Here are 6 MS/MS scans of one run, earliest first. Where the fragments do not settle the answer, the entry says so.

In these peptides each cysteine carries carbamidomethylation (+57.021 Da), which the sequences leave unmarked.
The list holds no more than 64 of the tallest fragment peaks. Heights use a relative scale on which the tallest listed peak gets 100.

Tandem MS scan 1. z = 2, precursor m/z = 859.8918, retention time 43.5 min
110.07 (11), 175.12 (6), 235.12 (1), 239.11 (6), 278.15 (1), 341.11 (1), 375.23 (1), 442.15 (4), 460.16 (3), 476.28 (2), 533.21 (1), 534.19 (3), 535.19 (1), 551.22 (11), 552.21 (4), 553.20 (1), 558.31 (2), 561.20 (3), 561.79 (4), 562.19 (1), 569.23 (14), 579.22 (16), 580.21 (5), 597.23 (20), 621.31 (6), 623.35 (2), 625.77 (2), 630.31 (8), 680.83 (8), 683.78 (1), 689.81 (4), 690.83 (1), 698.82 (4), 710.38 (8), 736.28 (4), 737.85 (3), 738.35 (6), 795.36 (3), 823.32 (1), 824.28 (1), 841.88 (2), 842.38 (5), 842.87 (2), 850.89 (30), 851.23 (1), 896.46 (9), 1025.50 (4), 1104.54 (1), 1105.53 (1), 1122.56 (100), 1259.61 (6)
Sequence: ENN[+0.9840]THPEWSFTTVR
Confidence: about even, 60%
Next best: EN[+0.9840]NTHPEWSFTTVR - about even, 40%
Ions assigned, assuming the first: H immonium (110.07); y1 (175.12); internal-HP (235.12); internal-TH (239.11); b3-H2O (341.11); y3 (375.23); b4-H2O (442.15); b4 (460.16); y4 (476.28); y9 2+ (561.79); a5 (569.23); b5-H2O (579.22); b5 (597.23); y10-H2O 2+ (621.31); y5 (623.35); y10 2+ (630.31); y11 2+ (680.83); y6 (710.38); y12 2+ (738.35); y13 2+ (795.36); b7 (823.32); precursor-H2O 2+ (850.89); y7 (896.46); y8 (1025.50); y9-H2O (1104.54); y9-NH3 (1105.53); y9 (1122.56); y10 (1259.61)

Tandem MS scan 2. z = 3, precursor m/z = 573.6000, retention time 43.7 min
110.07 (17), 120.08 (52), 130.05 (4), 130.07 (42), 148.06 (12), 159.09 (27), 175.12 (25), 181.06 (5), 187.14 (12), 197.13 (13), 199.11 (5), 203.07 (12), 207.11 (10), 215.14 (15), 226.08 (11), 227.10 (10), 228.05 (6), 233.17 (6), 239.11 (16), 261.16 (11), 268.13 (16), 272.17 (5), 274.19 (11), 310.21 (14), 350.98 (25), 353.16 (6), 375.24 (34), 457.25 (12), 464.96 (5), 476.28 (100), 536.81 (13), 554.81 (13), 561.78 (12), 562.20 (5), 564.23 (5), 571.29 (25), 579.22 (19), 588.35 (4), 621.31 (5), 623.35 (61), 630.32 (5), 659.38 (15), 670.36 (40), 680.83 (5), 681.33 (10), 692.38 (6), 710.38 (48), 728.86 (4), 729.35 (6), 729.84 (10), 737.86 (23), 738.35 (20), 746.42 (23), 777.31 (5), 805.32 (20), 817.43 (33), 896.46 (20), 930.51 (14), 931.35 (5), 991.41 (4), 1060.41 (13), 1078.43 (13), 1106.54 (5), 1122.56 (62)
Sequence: ENN[+0.9840]THPEWSFTTVR
Confidence: highly likely, 85%
Next best: EN[+0.9840]NTHPEWSFTTVR - less likely, 15%
Explained intensity: 56%
Ions assigned, assuming the first: H immonium (110.07); F immonium (120.08); W immonium (159.09); y1 (175.12); internal-PE-CO (199.11); b2-H2O (226.08); internal-PE (227.10); internal-TH (239.11); y2 (274.19); y3 (375.24); y4 (476.28); y9 2+ (561.78); b5-H2O (579.22); y10-H2O 2+ (621.31); y5 (623.35); y10 2+ (630.32); y11 2+ (680.83); y6-H2O (692.38); y6 (710.38); y12-H2O 2+ (729.35); y12-NH3 2+ (729.84); y12 2+ (738.35); b7-H2O (805.32); y7 (896.46); b9-H2O (1078.43); y9 (1122.56)

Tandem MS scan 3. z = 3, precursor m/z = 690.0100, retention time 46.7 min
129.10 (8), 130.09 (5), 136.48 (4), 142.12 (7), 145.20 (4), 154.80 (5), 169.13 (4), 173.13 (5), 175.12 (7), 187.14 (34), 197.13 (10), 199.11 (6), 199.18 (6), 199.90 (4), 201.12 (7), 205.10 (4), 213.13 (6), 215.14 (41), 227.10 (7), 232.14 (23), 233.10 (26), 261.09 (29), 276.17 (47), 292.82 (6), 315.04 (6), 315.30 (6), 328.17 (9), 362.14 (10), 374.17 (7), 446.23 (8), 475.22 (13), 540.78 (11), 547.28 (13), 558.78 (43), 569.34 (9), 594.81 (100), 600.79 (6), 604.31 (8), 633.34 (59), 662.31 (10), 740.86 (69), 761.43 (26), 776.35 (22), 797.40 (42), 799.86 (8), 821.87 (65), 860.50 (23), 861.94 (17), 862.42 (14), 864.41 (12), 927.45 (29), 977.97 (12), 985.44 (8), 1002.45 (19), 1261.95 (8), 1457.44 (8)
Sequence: LTMELTGDSMEVKPIM[+15.9949]TR
Confidence: almost certain, 99%
Explained intensity: 51%
Ions assigned: y1 (175.12); a2 (187.14); b2-H2O (197.13); internal-TM-CO (205.10); b2 (215.14); internal-TM (233.10); internal-ME (261.09); y2 (276.17); b3-H2O (328.17); internal-TME (362.14); internal-MEL (374.17); b4 (475.22); y5-CH4SO (569.34); y10 2+ (604.31); y5 (633.34); y13 2+ (740.86); y6 (761.43); y14 2+ (797.40); y7 (860.50); y16 2+ (927.45); y17 2+ (977.97)

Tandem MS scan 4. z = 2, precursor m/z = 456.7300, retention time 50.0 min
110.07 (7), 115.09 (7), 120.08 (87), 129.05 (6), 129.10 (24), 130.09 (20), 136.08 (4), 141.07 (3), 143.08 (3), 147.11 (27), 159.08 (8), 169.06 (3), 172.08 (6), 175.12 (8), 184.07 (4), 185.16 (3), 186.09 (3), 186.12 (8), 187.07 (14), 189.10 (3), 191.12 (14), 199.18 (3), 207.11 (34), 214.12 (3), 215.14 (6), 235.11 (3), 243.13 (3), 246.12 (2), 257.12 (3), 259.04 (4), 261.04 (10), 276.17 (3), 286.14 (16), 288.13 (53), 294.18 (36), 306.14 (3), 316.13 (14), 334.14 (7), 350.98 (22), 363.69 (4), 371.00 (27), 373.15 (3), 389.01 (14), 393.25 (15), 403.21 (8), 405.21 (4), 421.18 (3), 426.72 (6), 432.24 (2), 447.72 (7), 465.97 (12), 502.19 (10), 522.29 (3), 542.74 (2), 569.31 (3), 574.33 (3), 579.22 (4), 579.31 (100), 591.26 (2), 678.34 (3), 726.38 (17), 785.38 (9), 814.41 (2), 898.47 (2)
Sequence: [+42.0106]-GSFGEVFK
Confidence: highly likely, 90%
Explained intensity: 61%
Ions assigned: F immonium (120.08); y1-H2O (129.10); y1-NH3 (130.09); y1 (147.11); a2 (159.08); b2-H2O (169.06); b2 (187.07); internal-SF-CO (207.11); internal-SF (235.11); y2-H2O (276.17); internal-GEV (286.14); y2 (294.18); a3 (306.14); b3-H2O (316.13); b3 (334.14); y6 2+ (363.69); b4-H2O (373.15); y3 (393.25); precursor-H2O 2+ (447.72); b5-H2O (502.19); y4 (522.29); y5 (579.31); y6 (726.38)

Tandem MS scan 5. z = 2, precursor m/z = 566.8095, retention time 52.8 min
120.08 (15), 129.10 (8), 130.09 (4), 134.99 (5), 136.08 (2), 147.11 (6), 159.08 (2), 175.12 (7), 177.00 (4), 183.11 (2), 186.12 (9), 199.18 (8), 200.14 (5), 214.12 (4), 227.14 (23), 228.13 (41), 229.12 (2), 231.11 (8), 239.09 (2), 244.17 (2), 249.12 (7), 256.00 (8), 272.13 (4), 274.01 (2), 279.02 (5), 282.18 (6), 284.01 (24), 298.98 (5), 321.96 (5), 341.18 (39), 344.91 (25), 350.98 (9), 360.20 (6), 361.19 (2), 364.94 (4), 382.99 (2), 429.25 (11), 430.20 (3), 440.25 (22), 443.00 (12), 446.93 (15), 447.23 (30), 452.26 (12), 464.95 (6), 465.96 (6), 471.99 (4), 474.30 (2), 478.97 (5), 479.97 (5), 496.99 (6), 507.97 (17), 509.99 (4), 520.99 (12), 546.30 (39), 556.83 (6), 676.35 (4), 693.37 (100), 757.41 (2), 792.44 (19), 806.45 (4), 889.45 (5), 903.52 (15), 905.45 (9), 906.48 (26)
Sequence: [+42.0106]-AINVFVSANR
Confidence: almost certain, 99%
Explained intensity: 56%
Ions assigned: F immonium (120.08); internal-SA (159.08); y1 (175.12); internal-NV-CO (186.12); internal-IN-CO (200.14); internal-NV (214.12); b2 (227.14); internal-IN (228.13); y2-NH3 (272.13); b3 (341.18); y3 (360.20); y4-NH3 (430.20); b4 (440.25); y4 (447.23); y5 (546.30); y6-NH3 (676.35); y6 (693.37); y7 (792.44); y8-NH3 (889.45); y8 (906.48)

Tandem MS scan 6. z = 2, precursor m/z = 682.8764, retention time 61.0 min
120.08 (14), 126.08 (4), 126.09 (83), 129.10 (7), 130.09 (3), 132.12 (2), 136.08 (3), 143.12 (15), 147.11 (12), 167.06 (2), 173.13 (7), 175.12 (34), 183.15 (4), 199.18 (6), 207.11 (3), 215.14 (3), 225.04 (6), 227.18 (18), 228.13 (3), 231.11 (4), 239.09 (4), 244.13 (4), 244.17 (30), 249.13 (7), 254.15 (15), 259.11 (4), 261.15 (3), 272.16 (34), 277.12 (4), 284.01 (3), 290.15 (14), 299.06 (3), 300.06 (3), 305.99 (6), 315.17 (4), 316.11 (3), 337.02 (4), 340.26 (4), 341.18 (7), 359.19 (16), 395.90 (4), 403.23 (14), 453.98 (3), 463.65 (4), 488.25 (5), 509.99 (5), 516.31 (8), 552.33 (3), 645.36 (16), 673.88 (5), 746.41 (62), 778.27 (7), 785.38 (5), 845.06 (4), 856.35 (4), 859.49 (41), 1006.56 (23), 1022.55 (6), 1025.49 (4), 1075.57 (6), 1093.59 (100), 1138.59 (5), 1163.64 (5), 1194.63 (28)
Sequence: [+42.0106]-KTSFLTELIDR
Confidence: more likely than not, 80%
Next best: K[+42.0106]TSFLTELIDR - less likely, 20%
Ions assigned, assuming the first: F immonium (120.08); a1 (143.12); y1 (175.12); internal-LI-CO (199.18); internal-LT (215.14); internal-LI (227.18); a2 (244.17); b2-H2O (254.15); b2 (272.16); y2 (290.15); b3-H2O (341.18); b3 (359.19); y3 (403.23); b4-H2O (488.25); y4 (516.31); y5 (645.36); precursor-H2O 2+ (673.88); y6 (746.41); y7 (859.49); y8 (1006.56); y9-H2O (1075.57); y9 (1093.59); y10 (1194.63)

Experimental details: The sample was prepared from Homo sapiens. Protease for the digest: trypsin. The data were collected using HCD fragmentation.